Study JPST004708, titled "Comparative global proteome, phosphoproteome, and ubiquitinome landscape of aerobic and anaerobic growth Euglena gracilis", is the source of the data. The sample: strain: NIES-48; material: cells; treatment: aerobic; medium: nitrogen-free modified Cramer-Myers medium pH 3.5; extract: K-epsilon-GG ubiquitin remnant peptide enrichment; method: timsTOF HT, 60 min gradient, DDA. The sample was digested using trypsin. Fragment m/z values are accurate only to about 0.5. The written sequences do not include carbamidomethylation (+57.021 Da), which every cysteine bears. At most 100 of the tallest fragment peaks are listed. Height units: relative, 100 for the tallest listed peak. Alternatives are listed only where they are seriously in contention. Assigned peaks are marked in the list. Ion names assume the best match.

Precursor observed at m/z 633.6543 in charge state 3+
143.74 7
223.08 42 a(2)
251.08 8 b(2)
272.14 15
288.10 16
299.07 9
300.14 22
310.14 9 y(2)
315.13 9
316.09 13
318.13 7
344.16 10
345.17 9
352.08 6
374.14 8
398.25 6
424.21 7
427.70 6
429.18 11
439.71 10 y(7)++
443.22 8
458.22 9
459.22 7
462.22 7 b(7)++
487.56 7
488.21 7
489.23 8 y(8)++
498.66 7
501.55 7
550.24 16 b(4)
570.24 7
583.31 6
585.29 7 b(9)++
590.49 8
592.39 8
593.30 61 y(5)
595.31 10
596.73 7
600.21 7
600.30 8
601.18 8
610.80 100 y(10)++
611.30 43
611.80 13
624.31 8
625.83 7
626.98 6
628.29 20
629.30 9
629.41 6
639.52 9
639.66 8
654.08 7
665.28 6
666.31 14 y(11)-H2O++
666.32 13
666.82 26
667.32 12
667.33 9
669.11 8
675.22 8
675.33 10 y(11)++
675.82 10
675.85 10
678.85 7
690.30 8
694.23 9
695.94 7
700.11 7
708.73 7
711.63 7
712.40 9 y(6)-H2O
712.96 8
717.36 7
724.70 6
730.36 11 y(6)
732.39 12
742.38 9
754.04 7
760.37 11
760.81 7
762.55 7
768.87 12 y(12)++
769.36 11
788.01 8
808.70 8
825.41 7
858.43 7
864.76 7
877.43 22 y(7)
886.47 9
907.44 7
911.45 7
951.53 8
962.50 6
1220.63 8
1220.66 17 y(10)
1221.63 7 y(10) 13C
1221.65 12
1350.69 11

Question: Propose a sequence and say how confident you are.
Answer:
* SYLWEPFVFHPSVYK - 0.99

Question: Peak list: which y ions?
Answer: y2, y5, y6, y7, y8, y10, y11 and y12.

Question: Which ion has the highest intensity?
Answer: The ion y(10)++ accounts for m/z 610.80: the last 10 residues (PFVFHPSVYK), charge 2+.

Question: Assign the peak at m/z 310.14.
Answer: The ion observed at m/z 310.14 is y(2). It represents the last 2 residues (YK), charge 1+.

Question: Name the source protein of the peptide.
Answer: Beta-1,3-glucan phosphorylase (LDP1, A0A8D4WZD9), residues 104 to 118; the same sequence is also encoded elsewhere (other genes: 1).